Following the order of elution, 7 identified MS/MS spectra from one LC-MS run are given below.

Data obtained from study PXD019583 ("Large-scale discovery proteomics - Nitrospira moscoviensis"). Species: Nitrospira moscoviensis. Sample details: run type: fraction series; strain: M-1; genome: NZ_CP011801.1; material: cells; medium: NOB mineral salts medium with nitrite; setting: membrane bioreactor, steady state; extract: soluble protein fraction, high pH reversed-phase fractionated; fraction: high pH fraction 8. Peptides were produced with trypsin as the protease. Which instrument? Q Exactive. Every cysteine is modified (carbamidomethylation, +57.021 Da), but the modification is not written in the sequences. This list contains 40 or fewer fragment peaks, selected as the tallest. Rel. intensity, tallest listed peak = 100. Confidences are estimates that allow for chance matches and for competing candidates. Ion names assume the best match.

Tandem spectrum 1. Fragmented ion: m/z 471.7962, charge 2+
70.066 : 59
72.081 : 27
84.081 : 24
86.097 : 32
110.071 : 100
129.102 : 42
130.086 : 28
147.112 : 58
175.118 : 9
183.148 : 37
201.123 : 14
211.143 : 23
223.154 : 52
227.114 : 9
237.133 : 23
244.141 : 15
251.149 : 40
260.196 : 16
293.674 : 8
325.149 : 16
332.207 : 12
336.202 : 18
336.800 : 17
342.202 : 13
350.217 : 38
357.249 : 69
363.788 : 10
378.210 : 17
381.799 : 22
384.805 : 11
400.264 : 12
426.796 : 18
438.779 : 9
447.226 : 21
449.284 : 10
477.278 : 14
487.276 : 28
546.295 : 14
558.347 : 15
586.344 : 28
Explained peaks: P immonium = 70.066; V immonium = 72.081; K-NH3 immonium = 84.081; L/I immonium = 86.097; H immonium = 110.071; y1-H2O = 129.102; y1-NH3 = 130.086; y1 = 147.112; internal PL-CO = 183.148; internal PL = 211.143; a2 = 223.154; internal VH = 237.133; b4++ = 244.141; b2 = 251.149; y2 = 260.196; b5++ = 293.674; b3-H2O = 332.207; internal VHV = 336.202; b6++ = 342.202; b3 = 350.217; y3 = 357.249; internal LVHV = 449.284; b4 = 487.276; a5 = 558.347; b5 = 586.344
Rank 1: HLVHVPLK
How sure: almost certain

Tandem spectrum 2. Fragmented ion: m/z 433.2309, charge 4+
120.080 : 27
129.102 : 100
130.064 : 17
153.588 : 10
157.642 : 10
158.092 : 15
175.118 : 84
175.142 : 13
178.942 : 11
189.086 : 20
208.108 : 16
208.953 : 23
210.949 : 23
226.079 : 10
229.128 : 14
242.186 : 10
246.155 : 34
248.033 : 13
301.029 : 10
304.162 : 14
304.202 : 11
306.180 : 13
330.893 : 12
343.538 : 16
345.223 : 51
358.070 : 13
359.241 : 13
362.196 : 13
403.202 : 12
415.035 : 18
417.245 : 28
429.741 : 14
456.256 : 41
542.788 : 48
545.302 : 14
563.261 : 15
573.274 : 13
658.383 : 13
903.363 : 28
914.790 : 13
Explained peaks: y1-NH3 = 158.092; y1 = 175.118; y2-NH3 = 229.128; b2 = 242.186; y2 = 246.155; y3 = 345.223; y4-NH3 = 456.256
Rank 1: LKEETEREELQVAR
How sure: highly likely

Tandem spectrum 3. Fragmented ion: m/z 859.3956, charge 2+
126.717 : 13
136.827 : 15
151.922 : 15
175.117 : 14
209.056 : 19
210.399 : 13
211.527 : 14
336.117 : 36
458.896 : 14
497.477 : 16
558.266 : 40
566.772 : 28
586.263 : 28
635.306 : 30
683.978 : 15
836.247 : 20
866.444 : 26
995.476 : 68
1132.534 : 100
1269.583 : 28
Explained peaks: y1 = 175.117; b3 = 336.117; y9-NH3++ = 558.266; y9++ = 566.772; b5 = 586.263; y10++ = 635.306; y7 = 866.444; y8 = 995.476; y9 = 1132.534; y10 = 1269.583
Rank 1: YGDIHHETEVQFSR
How sure: highly likely

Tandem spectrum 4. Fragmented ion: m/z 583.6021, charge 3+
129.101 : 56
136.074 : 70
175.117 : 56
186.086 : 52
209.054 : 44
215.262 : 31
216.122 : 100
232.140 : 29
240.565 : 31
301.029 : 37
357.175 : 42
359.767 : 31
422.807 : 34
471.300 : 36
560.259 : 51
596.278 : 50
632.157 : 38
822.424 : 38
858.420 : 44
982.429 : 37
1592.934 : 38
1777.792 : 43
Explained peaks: Y immonium = 136.074; y1 = 175.117; b2 = 186.086; internal NEL = 357.175; y8++ = 560.259; y6 = 822.424
Rank 1: ANELMAHCYAHLYR
How sure: highly likely

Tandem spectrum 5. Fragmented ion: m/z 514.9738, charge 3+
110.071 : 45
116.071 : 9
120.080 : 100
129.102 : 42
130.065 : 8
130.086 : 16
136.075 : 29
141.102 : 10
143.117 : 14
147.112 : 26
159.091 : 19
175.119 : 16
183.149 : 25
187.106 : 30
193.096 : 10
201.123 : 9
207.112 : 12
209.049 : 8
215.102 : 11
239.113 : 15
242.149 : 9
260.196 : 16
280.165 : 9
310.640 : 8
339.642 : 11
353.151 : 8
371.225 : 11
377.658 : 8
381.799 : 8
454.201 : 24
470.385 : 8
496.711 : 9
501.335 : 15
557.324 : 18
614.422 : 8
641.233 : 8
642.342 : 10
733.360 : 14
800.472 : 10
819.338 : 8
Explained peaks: y1-H2O = 129.102; y1-NH3 = 130.086; y1 = 147.112; y2 = 260.196; y3-NH3 = 371.225; y4 = 501.335; b5 = 557.324; y5 = 614.422
Rank 1: KITVDVSGEILQLK
How sure: highly likely

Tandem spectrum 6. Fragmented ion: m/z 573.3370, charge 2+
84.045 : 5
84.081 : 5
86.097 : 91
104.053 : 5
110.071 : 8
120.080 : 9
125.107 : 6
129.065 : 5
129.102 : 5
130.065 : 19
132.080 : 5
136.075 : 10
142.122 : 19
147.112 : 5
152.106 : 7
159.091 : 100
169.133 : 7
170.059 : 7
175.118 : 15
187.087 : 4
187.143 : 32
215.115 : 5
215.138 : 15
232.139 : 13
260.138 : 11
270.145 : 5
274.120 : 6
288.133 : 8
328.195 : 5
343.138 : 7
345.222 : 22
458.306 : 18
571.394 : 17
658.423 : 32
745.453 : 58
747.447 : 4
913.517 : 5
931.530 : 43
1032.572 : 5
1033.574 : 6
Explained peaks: L/I immonium = 86.097; W immonium = 159.091; y1 = 175.118; a2 = 187.143; y2-NH3 = 215.115; b2 = 215.138; y2 = 232.139; internal TW-CO = 260.138; internal WS = 274.120; internal TW = 288.133; y3-NH3 = 328.195; y3 = 345.222; y4 = 458.306; y5 = 571.394; y6 = 658.423; y7 = 745.453; y8-H2O = 913.517; y8 = 931.530; y9 = 1032.572; y9 13C = 1033.574
Rank 1: LTWSSLILGR
How sure: almost certain

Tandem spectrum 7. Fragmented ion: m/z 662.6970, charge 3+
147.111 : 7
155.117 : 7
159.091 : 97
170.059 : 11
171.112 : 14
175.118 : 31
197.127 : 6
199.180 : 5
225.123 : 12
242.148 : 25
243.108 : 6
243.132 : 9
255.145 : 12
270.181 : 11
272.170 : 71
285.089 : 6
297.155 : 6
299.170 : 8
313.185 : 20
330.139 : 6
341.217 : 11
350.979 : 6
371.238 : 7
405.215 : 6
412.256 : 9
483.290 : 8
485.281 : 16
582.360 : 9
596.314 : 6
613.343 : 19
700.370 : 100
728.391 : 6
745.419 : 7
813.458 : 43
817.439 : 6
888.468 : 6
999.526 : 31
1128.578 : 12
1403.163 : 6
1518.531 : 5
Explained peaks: W immonium = 159.091; internal AV = 171.112; y1 = 175.118; internal VP = 197.127; b2-NH3 = 225.123; b2 = 242.148; internal QN = 243.108; internal IE = 243.132; y2-NH3 = 255.145; internal AVV = 270.181; y2 = 272.170; internal QAV = 299.170; b3 = 313.185; internal SQN = 330.139; internal AVVA = 341.217; y3 = 371.238; b4 = 412.256; y4 = 485.281; b6 = 582.360; y5-NH3 = 596.314; y5 = 613.343; y6 = 700.370; b7-NH3 = 728.391; b7 = 745.419; y7 = 813.458; y8 = 999.526; y9 = 1128.578
Rank 1: LQAVVAYIEWLSQNVPR
How sure: almost certain